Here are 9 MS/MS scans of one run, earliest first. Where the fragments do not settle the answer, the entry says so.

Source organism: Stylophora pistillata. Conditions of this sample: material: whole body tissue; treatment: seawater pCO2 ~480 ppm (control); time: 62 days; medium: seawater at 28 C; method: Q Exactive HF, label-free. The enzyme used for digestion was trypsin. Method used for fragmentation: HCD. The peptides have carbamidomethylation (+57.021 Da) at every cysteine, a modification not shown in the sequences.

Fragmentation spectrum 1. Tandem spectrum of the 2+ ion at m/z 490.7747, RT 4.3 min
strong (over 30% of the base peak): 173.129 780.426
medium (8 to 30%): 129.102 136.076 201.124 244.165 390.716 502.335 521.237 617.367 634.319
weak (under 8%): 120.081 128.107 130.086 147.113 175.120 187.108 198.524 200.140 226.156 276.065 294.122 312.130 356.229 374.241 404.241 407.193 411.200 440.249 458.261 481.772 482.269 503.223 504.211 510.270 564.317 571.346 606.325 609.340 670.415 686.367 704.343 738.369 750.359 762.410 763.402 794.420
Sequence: TVYDKNIK, probability 0.95
Chemical formula: C44H73N11O14 | Backbone bonds with an ion: 6 of 7 | Protein match: Nucleolysin TIAR (TIAL1, A0A2B4S6N6) | Taxon: Stylophora pistillata | Neutral mass: 979.535 Da
Explained peaks:
- 129.102: y1-H2O
- 130.086: y1-NH3
- 136.076: immonium Y
- 147.113: y1
- 173.129: a2
- 201.124: b2
- 356.229: y3-H2O
- 374.241: y3
- 390.716: y6++
- 407.193: YDK internal
- 440.249: y7++
- 481.772: precursor-H2O++
- 502.335: y4
- 521.237: YDKN internal
- 617.367: y5
- 762.410: y6-H2O
- 763.402: y6-NH3
- 780.426: y6

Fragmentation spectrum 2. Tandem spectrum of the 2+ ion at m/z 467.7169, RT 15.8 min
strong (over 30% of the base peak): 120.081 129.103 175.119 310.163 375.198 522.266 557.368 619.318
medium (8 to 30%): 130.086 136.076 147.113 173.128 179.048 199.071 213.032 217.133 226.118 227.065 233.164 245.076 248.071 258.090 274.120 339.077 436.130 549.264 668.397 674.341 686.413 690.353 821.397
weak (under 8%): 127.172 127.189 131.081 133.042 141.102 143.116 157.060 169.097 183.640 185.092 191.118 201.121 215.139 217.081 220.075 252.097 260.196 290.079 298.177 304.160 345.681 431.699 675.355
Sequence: DEAPFAER, probability 0.40 or DEAFPAER, probability 0.10
The peaks leave doubt about the order of one residue pair.
Neutral mass: 933.419 Da
Explained peaks for the first candidate:
- 120.081: immonium F
- 141.102: AP-CO internal
- 169.097: AP internal
- 175.119: y1
- 217.081: a2
- 227.065: b2-H2O
- 245.076: b2
- 304.160: y2
- 310.163: y5++
- 345.681: y6++
- 375.198: y3
- 522.266: y4
- 619.318: y5
- 690.353: y6

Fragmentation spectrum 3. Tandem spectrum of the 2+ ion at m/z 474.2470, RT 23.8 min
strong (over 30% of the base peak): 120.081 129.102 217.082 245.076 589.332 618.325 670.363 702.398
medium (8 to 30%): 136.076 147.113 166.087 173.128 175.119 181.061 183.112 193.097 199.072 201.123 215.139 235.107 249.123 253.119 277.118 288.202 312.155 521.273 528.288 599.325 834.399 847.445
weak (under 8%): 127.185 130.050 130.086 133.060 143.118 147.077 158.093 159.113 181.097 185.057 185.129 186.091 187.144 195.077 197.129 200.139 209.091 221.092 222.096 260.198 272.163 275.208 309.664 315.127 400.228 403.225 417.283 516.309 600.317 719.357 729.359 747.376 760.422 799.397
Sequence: no reliable match
Neutral mass: 946.479 Da

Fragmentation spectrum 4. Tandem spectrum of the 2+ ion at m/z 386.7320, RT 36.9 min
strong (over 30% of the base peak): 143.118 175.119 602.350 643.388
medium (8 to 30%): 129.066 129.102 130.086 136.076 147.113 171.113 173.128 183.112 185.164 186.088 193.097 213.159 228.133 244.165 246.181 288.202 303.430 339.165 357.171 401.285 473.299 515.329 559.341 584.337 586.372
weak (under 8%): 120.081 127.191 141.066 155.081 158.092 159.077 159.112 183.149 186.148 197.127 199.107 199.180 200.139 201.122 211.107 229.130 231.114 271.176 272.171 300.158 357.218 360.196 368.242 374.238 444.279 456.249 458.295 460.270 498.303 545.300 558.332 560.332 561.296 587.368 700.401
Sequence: unidentified
Neutral mass: 771.449 Da

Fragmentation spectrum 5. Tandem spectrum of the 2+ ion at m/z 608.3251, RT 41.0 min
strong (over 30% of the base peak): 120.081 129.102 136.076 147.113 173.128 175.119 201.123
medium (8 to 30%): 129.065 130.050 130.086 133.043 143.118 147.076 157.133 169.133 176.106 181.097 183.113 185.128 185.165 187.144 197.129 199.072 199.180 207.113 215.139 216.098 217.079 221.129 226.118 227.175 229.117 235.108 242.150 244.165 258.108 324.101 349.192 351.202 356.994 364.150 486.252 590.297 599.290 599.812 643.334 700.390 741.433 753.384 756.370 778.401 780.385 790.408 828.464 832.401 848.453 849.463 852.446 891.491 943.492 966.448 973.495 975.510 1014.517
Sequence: unknown
Neutral mass: 1214.636 Da

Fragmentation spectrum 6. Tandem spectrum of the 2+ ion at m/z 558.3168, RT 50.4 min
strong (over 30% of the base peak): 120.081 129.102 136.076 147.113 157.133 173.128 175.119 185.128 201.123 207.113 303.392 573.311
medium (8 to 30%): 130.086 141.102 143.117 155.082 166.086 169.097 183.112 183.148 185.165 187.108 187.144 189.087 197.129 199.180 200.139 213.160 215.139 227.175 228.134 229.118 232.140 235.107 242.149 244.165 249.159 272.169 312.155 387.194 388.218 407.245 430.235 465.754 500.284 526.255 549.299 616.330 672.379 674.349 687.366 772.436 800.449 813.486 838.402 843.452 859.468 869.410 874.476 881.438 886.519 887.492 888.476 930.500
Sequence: unknown
Neutral mass: 1114.619 Da

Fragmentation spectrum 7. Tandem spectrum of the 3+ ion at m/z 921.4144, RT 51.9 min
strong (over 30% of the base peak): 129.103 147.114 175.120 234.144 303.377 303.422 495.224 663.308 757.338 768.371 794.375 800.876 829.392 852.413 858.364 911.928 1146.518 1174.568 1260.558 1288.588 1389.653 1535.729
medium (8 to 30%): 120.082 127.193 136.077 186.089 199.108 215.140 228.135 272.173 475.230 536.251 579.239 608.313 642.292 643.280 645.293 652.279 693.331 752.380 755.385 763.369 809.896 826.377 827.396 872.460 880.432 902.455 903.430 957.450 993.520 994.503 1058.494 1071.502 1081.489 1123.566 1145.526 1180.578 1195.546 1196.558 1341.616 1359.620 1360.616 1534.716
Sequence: none found
Neutral mass: 2761.221 Da

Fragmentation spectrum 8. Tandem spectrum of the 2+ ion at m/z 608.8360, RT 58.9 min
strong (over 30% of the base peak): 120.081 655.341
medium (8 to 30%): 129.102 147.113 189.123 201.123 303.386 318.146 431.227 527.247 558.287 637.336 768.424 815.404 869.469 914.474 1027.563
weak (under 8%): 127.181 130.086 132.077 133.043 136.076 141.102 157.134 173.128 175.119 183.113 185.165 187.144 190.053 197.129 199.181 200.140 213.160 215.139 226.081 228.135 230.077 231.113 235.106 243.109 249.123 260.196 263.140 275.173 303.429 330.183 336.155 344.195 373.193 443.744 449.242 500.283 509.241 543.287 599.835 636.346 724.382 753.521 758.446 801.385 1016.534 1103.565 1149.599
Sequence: no reliable match
Neutral mass: 1215.657 Da

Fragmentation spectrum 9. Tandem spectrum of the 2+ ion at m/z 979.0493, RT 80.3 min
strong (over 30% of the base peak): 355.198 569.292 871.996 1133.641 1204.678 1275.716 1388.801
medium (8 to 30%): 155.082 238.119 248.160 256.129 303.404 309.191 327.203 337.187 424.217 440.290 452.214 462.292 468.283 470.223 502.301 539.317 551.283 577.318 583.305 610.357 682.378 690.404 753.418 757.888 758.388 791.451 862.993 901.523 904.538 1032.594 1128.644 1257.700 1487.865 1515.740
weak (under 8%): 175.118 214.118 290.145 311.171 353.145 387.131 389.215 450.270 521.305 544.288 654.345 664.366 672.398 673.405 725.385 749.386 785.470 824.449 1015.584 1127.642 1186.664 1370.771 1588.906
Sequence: unknown
Neutral mass: 1956.084 Da